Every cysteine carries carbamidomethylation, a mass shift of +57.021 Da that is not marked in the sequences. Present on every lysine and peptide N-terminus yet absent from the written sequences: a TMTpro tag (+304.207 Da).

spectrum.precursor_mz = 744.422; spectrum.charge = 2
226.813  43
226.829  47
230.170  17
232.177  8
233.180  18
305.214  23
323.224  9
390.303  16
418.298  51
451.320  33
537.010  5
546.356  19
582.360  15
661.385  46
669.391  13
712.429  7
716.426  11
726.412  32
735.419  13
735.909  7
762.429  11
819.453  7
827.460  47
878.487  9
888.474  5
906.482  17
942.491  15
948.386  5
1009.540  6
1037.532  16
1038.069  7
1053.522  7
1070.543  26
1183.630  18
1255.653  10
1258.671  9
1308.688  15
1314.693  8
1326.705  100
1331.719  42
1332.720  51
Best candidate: LQDTGSMK (confidence 0.99)
Mods: only the fixed ones
Theoretical neutral mass: 1486.8311 Da
Matched intensity: 50%
Bonds covered: 7 of 7
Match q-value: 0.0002
Protein match: Acetyl-CoA hydrolase/transferase family protein (Bd1620, Q6MMK7)
Location: 488-495
Taxon: Bdellovibrio bacteriovorus
Measured neutral mass: 1486.829 Da
Stretches of unproven order: none
Fragment annotation: 305.21: cleaved tag | 390.30: a1 | 418.30: b1 | 451.32: y1 | 546.36: b2 | 582.36: y2 | 661.39: b3 | 669.39: y3 | 726.41: y4 | 735.42: precursor-H2O++ | 735.91: precursor-NH3++ | 762.43: b4 | 819.45: b5 | 827.46: y5 | 878.49: a6 | 888.47: b6-H2O | 906.48: b6 | 942.49: y6 | 1037.53: b7 | 1053.52: y7-NH3 | 1070.54: y7

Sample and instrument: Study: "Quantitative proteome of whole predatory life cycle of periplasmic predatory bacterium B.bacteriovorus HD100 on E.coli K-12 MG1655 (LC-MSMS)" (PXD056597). Organism(s): Bdellovibrio bacteriovorus HD100. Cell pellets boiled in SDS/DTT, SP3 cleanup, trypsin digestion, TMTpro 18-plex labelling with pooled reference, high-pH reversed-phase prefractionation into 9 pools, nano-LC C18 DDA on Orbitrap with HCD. Sample details: strain: HD100 and K-12 MG1655; material: cell pellet; genotype: wild type; medium: Ca/HEPES buffer. Peptides were generated by digestion with trypsin. Source instrument: Orbitrap Fusion Lumos.